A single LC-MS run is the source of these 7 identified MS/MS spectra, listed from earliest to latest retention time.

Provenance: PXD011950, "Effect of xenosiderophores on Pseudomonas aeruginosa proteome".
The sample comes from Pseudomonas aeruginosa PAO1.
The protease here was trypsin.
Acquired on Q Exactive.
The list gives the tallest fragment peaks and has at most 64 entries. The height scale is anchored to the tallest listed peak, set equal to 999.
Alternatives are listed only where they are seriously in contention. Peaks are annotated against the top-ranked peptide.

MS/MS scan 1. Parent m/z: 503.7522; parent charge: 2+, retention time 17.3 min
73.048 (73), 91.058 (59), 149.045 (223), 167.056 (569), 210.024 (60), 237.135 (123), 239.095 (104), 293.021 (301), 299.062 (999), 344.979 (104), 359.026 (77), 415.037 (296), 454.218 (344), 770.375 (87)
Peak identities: y7 (770.375) | y8^2+ +H (454.218) | b2 +VH (237.135)
Best hit: VHDGPPQEK, strong

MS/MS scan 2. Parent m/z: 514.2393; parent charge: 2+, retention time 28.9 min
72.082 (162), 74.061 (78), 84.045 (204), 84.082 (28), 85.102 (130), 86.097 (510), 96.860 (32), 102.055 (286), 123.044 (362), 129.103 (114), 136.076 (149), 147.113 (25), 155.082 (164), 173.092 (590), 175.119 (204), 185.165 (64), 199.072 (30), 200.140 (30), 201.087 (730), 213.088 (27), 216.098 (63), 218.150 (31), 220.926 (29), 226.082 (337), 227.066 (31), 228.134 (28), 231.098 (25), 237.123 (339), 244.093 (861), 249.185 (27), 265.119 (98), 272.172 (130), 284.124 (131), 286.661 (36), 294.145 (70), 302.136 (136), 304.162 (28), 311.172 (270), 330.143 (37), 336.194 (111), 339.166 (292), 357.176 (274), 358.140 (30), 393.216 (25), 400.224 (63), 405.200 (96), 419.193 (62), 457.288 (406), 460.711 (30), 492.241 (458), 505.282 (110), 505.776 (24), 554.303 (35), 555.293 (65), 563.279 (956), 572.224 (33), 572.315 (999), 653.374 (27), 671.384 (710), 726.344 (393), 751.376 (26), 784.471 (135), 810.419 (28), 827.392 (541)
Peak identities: y1 +R (175.119) | y2 +E (304.162) | y4 +ST (492.241) | y5 +A (563.279) | y6 +Y (726.344) | y7 +T (827.392) | b2 +AE (201.087) | b3 +T (302.136) | b3-18 (284.124) | a2 (173.092) | immonium T (74.061) | immonium E-18 (84.045) | immonium E (102.055) | immonium Y (136.076)
Best hit: AETYASTER, very strong

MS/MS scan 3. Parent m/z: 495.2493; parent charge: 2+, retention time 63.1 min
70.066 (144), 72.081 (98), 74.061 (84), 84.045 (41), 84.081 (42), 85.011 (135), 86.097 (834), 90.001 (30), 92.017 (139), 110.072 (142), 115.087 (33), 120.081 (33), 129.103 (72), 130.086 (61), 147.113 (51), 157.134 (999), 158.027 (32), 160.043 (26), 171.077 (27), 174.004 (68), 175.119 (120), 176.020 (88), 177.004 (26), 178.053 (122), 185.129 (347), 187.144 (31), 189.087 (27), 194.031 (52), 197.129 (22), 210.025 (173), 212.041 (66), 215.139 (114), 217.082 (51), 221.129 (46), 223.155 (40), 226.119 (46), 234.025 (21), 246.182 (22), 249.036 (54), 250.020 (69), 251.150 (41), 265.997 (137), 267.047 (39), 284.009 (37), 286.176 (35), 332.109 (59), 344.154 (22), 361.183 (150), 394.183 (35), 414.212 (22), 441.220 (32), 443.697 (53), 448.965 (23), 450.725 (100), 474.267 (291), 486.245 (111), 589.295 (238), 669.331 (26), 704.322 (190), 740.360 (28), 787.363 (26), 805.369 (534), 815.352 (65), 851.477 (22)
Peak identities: y1 +R (175.119) | y3 +GE (361.183) | y4 +L (474.267) | y5 +D (589.295) | y6 +D (704.322) | y7 +T (805.369) | b2 +AL (185.129) | b3 +T (286.176) | y3-17 (344.154) | y7-18 (787.363) | y7-18^2+ (394.183) | y8-18^2+ (450.725) | a2 (157.134) | p-18^2+ (486.245) | internal LT-28 (187.144) | internal TD-28 (189.087) | internal LT-18 (197.129) | internal LT (215.139) | internal TD (217.082) | internal TDD (332.109) | immonium T (74.061) | immonium E-18 (84.045) | immonium L/I (86.097)
Best hit: ALTDDLGER, very strong

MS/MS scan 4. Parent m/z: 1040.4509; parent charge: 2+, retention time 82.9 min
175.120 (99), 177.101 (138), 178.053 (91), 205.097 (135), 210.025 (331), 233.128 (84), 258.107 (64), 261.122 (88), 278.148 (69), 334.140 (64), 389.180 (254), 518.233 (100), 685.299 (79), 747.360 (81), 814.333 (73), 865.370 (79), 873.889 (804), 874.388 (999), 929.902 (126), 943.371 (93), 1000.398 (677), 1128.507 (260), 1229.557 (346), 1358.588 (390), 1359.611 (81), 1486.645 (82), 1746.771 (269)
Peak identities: y1 +R (175.120) | y5 (685.299) | y6 +E (814.333) | y7 +E (943.371) | y8 +G (1000.398) | y9 +K (1128.507) | y10 +T (1229.557) | y11 +E (1358.588) | y12 +Q (1486.645) | y14 +PY (1746.771) | y14^2+ (873.889) | b2 +GF (205.097) | b3 +E (334.140) | y14-17^2+ (865.370) | y15-17^2+ (929.902) | a2 (177.101) | internal PY-28 (233.128) | internal QE (258.107) | internal PY (261.122) | internal PYQ (389.180) | y14^2+ isotope (874.388)
Best hit: GFEPYQETKGEEYMSER, very strong

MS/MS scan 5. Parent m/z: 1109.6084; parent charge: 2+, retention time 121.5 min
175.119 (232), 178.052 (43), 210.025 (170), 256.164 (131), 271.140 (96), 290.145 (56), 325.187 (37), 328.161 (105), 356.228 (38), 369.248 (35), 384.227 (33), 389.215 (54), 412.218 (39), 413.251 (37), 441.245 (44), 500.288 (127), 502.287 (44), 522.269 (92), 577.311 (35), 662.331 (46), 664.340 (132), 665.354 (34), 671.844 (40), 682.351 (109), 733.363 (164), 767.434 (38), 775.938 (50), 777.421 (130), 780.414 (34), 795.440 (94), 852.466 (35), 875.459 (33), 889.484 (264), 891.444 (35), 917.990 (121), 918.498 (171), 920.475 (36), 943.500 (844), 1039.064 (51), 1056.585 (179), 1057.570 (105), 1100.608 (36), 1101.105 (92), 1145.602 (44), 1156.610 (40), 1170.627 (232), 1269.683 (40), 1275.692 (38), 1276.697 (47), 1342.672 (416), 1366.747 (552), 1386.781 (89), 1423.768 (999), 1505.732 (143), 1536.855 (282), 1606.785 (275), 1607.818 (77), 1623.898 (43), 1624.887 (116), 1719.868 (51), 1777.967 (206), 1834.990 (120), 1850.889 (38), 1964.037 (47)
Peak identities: y1 +R (175.119) | y2 +D (290.145) | y3 +V (389.215) | y5 +C[+57.0215]I (662.331) | y6 +A (733.363) | y8 +PI (943.500) | y9 +L (1056.585) | y10 +N (1170.627) | y11 +V (1269.683) | y12 +P (1366.747) | y13 +G (1423.768) | y14 +L (1536.855) | y15 +S (1623.898) | y17 +PG (1777.967) | y17^2+ (889.484) | y18 +G (1834.990) | y18^2+ (917.990) | b3 +AAI (256.164) | b5 +GA (384.227) | b6 +G (441.245) | b9 +PGS (682.351) | b10 +L (795.440) | b11 +G (852.466) | b15 (1275.692) | b8-18 (577.311) | b9-18 (664.340) | b10-18 (777.421) | b14-17 (1145.602) | a5 (356.228) | a6 (413.251) | p-18^2+ (1100.608) | p-17^2+ (1101.105) | internal NLP (325.187) | internal PGSLG (412.218) | y18^2+ isotope (918.498) | b15 isotope (1276.697)
Best hit: AAIGAGPGSLGPVNLPIAC[+57.0215]IVDR, very strong

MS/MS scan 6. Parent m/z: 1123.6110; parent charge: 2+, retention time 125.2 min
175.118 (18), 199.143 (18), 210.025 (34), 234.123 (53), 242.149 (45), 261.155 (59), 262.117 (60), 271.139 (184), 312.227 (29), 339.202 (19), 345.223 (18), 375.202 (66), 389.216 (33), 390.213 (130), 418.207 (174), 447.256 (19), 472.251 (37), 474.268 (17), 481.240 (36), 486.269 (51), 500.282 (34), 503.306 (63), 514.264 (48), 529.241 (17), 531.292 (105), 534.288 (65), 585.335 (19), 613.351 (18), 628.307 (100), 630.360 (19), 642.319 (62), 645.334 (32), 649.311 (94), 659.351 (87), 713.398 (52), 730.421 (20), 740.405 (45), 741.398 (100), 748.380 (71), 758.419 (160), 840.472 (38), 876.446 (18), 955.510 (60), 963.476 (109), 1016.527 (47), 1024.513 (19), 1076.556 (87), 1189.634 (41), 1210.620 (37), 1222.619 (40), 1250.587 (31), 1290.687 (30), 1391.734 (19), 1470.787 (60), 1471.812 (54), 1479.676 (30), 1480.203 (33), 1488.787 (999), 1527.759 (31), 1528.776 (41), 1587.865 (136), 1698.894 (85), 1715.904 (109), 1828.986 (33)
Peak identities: y3 +GGK (261.155) | y5 +SV (447.256) | y6 +S (534.288) | y7 +D (649.311) | y8 +V (748.380) | y9 +Q (876.446) | y10 +S (963.476) | y11 +L (1076.556) | y12 +L (1189.634) | y13 +T (1290.687) | y14 +T (1391.734) | y15 +P (1488.787) | y16 +V (1587.865) | y17 +Q (1715.904) | y18 +I (1828.986) | b3 +GVN (271.139) | b4 +F (418.207) | b5 +I (531.292) | b6 +Q (659.351) | b7 +V (758.419) | y15-18 (1470.787) | y17-17 (1698.894) | b5-17 (514.264) | b6-17 (642.319) | b7-18 (740.405) | b7-17 (741.398) | a4 (390.213) | a7 (730.421) | internal NF-28 (234.123) | internal IQ (242.149) | internal NF (262.117) | internal NFI (375.202) | internal FIQ (389.216) | internal VNFI (474.268) | internal PTTLLS (613.351)
Best hit: GVNFIQVPTTLLSQVDSSVGGK, very strong

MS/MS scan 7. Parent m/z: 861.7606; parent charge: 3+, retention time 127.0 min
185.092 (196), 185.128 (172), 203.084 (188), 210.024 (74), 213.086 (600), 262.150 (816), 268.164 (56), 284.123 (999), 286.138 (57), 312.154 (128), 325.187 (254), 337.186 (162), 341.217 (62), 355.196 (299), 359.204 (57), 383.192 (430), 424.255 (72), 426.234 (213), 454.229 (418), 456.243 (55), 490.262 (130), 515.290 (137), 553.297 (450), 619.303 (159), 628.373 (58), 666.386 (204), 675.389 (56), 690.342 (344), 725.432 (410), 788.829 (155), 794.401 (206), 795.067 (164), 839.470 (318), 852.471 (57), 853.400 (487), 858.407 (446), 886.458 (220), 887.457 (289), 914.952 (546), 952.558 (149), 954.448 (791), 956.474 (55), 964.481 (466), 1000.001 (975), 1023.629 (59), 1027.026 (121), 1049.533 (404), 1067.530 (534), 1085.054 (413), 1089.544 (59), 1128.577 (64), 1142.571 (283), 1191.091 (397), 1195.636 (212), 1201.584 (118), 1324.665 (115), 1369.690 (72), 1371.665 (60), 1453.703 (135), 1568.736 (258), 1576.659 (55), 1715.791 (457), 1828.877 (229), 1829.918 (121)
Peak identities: y2 +SR (262.150) | y4 +LD (490.262) | y5 +E (619.303) | y6 +A (690.342) | y7 +Y (853.400) | y8 +T (954.448) | y9 +L (1067.530) | y10 +K (1195.636) | y11 +E (1324.665) | y12 +E (1453.703) | y13 +D (1568.736) | y14 +F (1715.791) | y14^2+ (858.407) | y15 +I (1828.877) | y15^2+ (914.952) | y16^2+ +V (964.481) | y17^2+ +A (1000.001) | y18^2+ +V (1049.533) | y19^2+ +A (1085.054) | y20^2+ +D (1142.571) | y21^2+ +P (1191.091) | y21^3+ (794.401) | b2 +MA (203.084) | internal PD-28 (185.092) | internal PD (213.086) | internal APD (284.123) | internal DAV (286.138) | internal AVAV (341.217) | internal PDAV (383.192) | internal PDAVA (454.229) | internal PDAVAV (553.297)
Best hit: MAPDAVAVIFDEEKLTYAELDSR, very strong